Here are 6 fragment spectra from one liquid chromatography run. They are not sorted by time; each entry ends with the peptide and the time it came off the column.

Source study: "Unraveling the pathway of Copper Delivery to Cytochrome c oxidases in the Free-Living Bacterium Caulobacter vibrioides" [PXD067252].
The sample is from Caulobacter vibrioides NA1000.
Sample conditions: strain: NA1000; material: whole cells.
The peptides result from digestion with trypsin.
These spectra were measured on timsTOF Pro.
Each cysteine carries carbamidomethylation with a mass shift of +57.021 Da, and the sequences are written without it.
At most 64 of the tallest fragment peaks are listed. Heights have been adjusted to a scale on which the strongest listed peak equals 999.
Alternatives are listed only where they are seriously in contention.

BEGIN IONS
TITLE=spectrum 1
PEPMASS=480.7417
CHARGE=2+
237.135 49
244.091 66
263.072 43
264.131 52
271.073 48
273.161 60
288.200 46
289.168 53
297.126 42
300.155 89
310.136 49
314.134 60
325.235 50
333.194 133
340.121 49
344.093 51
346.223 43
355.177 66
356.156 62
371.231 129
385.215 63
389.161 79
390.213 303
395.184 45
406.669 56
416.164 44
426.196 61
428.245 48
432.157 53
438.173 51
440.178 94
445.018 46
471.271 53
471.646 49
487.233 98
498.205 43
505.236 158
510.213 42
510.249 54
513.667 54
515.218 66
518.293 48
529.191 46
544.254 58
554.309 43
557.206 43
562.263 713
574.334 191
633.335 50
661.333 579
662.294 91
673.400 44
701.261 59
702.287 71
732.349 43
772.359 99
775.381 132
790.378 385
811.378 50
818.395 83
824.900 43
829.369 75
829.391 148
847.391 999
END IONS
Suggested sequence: LGEVGDGWK
Probability: 0.99
Alternatives: n/a
Identified fragments: {"b3": 300.155, "y2": 333.194, "y3": 390.213, "y4-H2O": 487.233, "y4": 505.236, "y5-H2O": 544.254, "y5": 562.263, "y6": 661.333, "y7-H2O": 772.359, "y7": 790.378, "y8-H2O": 829.391, "y8": 847.391}
Eluted at 27.0 min

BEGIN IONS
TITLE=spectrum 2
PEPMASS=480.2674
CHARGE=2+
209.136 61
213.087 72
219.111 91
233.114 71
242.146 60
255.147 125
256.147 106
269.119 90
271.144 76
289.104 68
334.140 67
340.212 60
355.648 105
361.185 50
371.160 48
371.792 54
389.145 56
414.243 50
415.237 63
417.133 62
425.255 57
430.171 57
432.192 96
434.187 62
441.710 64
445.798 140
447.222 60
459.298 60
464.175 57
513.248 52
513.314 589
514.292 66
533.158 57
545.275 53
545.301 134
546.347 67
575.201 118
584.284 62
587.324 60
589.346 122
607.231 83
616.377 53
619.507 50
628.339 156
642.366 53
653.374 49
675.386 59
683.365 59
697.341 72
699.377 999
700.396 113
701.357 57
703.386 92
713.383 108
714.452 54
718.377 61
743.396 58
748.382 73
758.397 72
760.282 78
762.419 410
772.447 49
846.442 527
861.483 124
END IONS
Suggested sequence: IFADVAAPR
Probability: 0.99
Alternatives: n/a
Identified fragments: {"y2-NH3": 255.147, "int(FAD)": 334.140, "y4": 414.243, "b4": 447.222, "y5": 513.314, "y6": 628.339, "y7": 699.377, "y8": 846.442}
Eluted at 29.9 min

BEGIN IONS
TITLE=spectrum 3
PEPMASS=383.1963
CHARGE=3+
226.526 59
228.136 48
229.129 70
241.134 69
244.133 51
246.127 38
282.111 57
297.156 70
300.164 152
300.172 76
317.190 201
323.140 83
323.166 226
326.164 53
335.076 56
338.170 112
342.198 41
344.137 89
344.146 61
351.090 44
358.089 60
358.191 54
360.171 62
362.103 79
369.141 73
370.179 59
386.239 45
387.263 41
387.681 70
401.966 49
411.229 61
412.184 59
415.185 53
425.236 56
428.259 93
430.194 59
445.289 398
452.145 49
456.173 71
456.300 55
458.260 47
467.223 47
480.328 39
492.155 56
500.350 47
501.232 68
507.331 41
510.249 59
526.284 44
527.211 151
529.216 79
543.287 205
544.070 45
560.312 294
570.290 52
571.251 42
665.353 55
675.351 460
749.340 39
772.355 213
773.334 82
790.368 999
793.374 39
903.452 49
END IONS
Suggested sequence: MLIDDDKAAR
Probability: 0.99
Alternatives: n/a
Identified fragments: {"y2-NH3": 229.129, "y3-NH3": 300.164, "y3": 317.190, "y6++": 338.170, "int(IDD)": 344.146, "y4-NH3": 428.259, "int(DDKA)": 430.194, "y4": 445.289, "y5-NH3": 543.287, "y5": 560.312, "y6": 675.351, "y7-H2O": 772.355, "y7-NH3": 773.334, "y7": 790.368, "y8": 903.452}
Eluted at 21.5 min

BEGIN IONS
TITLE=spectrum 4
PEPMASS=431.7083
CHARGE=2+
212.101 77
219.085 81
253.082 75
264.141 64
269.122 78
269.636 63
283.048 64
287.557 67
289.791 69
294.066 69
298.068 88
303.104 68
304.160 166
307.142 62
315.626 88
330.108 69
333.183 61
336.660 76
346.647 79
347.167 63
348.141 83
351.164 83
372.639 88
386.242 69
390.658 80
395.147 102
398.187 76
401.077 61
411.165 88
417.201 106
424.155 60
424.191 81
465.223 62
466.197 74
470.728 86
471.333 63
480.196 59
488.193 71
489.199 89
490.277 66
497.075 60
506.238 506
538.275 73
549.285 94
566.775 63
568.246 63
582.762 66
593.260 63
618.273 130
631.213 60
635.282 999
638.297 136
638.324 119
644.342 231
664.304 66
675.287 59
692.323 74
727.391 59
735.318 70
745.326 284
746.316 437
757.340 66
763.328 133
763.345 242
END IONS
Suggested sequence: VQEAMER
Probability: 0.95
Alternatives: n/a
Identified fragments: {"y2": 304.160, "y4": 506.238, "y5": 635.282, "y6-H2O": 745.326, "y6-NH3": 746.316, "y6": 763.345}
Eluted at 13.7 min

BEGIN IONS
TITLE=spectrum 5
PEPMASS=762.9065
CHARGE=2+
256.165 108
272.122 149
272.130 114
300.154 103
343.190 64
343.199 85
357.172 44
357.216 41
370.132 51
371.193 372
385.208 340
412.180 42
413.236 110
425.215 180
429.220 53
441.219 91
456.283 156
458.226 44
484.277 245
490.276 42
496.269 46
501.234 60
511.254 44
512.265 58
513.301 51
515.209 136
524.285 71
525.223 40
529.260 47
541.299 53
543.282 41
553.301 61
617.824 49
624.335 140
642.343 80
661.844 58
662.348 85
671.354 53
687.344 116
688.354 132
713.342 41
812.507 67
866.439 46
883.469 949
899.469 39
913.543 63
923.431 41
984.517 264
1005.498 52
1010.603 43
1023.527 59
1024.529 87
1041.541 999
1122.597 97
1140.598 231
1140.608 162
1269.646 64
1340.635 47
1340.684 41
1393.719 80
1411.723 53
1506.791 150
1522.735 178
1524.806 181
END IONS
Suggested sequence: IAAEVGTPVYVYSR
Probability: 0.99
Alternatives: n/a
Identified fragments: {"b3": 256.165, "int(AAE)": 272.122, "int(AEV)": 300.154, "a4": 357.216, "int(AAEV)": 371.193, "b4": 385.208, "y3": 425.215, "a5": 456.283, "b5": 484.277, "y9-H2O++": 512.265, "a6": 513.301, "y4": 524.285, "b6": 541.299, "b7-H2O": 624.335, "b7": 642.343, "y12-H2O++": 661.844, "y12-H2O++ iso1": 662.348, "y5": 687.344, "y7-NH3": 866.439, "y7": 883.469, "y8": 984.517, "y9-H2O": 1023.527, "y9": 1041.541, "y10-H2O": 1122.597, "y10": 1140.608, "y11": 1269.646, "y12": 1340.684, "y13-H2O": 1393.719, "y13": 1411.723, "prec": 1524.806}
Eluted at 34.5 min

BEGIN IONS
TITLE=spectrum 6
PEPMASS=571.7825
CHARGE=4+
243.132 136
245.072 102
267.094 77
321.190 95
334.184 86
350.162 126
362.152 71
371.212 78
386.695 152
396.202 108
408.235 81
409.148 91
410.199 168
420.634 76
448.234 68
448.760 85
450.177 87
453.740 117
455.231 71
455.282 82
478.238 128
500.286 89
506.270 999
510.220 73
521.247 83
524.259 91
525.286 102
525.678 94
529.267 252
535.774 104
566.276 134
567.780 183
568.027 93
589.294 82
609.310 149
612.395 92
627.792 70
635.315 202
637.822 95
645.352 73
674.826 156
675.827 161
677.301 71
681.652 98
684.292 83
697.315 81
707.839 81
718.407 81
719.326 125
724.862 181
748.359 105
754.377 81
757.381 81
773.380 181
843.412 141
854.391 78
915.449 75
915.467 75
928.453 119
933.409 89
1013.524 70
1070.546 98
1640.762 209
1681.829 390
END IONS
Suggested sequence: QIETMPHVMFGGLAHEPAYR
Probability: 0.99
Alternatives: n/a
Identified fragments: {"y6++": 386.695, "b7-H2O++": 410.199, "y4": 506.270, "y10++": 535.774, "y11++": 609.310, "b11-NH3++": 627.792, "y5": 635.315, "y12++": 674.826, "y18+++": 681.652, "b14-NH3++": 748.359, "y6-H2O": 754.377, "y7": 843.412, "y9": 1013.524, "y10": 1070.546, "y15": 1681.829}
Eluted at 37.0 min